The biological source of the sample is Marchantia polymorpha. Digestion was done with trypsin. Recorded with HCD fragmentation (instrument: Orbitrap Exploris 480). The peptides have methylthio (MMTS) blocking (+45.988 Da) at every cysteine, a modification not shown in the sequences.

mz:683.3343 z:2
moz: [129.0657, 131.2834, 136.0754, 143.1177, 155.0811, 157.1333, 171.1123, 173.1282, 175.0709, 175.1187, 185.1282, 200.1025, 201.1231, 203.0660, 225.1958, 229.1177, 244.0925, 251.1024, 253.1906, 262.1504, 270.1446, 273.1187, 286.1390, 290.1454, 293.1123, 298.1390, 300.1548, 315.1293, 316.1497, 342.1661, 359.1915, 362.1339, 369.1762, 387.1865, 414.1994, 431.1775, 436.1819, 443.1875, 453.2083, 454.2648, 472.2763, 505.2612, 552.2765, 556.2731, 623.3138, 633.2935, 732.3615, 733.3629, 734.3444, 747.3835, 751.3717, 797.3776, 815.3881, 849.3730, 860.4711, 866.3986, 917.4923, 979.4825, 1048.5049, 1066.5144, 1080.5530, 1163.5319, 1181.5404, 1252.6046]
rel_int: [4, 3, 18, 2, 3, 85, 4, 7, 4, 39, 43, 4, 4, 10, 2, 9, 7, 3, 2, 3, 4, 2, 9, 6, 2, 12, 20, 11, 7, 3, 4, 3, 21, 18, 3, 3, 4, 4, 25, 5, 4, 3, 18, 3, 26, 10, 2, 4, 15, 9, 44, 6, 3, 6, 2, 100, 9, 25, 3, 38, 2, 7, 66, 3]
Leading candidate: ALDSIDQAVYDR (confident, 99%)
Mods: none; Elemental formula: C58H92N16O22; Calculated mass: 1364.6572 Da; Error: -2.3 ppm; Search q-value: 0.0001
Fragment ions: 175.1187 is y1 | 290.1454 is y2 | 453.2083 is y3 | 552.2765 is y4 | 623.3138 is y5 | 751.3717 is y6 | 866.3986 is y7 | 979.4825 is y8 | 1066.5144 is y9 | 1181.5404 is y10 | 185.1282 is b2 | 300.1548 is b3 | 387.1865 is b4 | 273.1187 is y2-NH3 | 436.1819 is y3-NH3 | 733.3629 is y6-H2O | 734.3444 is y6-NH3 | 849.3730 is y7-NH3 | 1048.5049 is y9-H2O | 1163.5319 is y10-H2O | 369.1762 is b4-H2O | 157.1333 is a2 | 359.1915 is a4 | 173.1282 is int(SI-CO) | 175.0709 is int(DS-CO) | 200.1025 is int(QA) | 201.1231 is int(SI) | 203.0660 is int(DS) | 229.1177 is int(LD) | 244.0925 is int(DQ) | 298.1390 is int(LDS-H2O) | 315.1293 is int(DQA) | 316.1497 is int(LDS) | 414.1994 is int(DQAV) | 431.1775 is int(DSID) | 136.0754 is imm Y
Probable co-eluting peptide: LGDYGLIEEQTK (2+), giving 171.1123 is b2 | 286.1390 is b3 | 505.2612 is y4 | 747.3835 is y6 | 860.4711 is y7 | 917.4923 is y8 | 1080.5530 is y9 | 1252.6046 is y11